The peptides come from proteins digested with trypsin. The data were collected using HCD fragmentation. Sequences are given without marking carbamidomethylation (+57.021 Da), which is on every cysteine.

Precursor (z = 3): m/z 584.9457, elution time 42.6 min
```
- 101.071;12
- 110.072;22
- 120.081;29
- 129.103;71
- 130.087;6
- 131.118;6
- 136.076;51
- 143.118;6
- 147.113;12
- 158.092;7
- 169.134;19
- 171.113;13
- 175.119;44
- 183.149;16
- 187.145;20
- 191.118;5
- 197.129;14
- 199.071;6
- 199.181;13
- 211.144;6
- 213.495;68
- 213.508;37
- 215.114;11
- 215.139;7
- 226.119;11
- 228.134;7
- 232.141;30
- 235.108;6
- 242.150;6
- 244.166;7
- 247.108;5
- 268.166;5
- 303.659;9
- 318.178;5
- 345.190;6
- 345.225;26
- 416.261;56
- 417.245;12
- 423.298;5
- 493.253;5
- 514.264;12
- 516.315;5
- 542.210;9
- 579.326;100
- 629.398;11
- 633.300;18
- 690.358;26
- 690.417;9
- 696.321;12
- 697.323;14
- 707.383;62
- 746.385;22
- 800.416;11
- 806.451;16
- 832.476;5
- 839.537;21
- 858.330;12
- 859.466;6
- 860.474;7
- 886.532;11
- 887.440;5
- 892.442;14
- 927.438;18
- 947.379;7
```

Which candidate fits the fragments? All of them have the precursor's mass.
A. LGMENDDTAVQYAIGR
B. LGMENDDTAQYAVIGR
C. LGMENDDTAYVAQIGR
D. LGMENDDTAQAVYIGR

Pick A, LGMENDDTAVQYAIGR. Matched b and y ions stand at 9 for A, 6 for B, 6 for C and 6 for D.

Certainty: 0.99
Peak annotations: 101.071 [imm. Q], 136.076 [imm. Y], 143.118 [a2], 158.092 [y1-NH3], 171.113 [b2], 175.119 [y1], 215.114 [y2-NH3], 228.134 [internal VQ], 232.141 [y2], 235.108 [internal YA], 242.150 [internal AIG], 345.225 [y3], 416.261 [y4], 579.326 [y5], 690.358 [y6-NH3], 707.383 [y6], 806.451 [y7], 858.330 [b8-H2O], 947.379 [b9]
Likely also present: FAREEIIPVAAEYDK [z=3] - 147.113 [y1], 633.300 [b5], 696.321 [y6], 746.385 [b6], 859.466 [b7], 892.442 [y8]